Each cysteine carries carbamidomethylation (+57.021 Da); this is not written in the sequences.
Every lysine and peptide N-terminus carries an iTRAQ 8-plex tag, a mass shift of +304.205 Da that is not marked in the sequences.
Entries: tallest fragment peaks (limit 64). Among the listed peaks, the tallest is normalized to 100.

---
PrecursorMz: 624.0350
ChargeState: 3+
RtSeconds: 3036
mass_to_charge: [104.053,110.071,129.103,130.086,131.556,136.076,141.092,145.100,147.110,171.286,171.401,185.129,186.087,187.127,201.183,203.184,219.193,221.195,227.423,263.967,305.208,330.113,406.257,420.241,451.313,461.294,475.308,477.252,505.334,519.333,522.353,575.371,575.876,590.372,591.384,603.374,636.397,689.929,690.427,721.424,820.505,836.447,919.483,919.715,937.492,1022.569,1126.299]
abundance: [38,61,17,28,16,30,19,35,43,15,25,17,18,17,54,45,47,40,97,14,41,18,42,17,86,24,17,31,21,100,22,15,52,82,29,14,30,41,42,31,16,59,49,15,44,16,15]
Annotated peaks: 451.313 y1 +K, 522.353 y2 +A, 636.397 y3 +N, 820.505 y5 +LA, 406.257 b1 +T, 590.372 b3 +LA, 721.424 b4 +M, 836.447 b5 +D, 937.492 b6 +T, 505.334 y2-17, 919.483 b6-18, 104.053 imm. M
Leading candidate: TLAMDTILANAK [very strong, 99%]
Modified residues: only the fixed ones | Calculated monoisotopic mass: 1869.0855 Da | Error: -1.2 ppm | Share of listed intensity explained: 32% | Bond coverage: 9 of 11 | Measured neutral mass: 1869.083 Da | Residues whose order the peaks leave open: L2-A3, L8-A9

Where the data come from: The specimen is from Capra hircus. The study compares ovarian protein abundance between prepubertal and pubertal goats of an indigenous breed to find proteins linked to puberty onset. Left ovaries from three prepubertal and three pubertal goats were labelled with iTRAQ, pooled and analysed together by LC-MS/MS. Conditions of this sample: strain: Anhui white goat; material: ovary; itraq mix: prepubertal and pubertal ovaries. Protease: trypsin. Spectra were acquired on Q Exactive HF.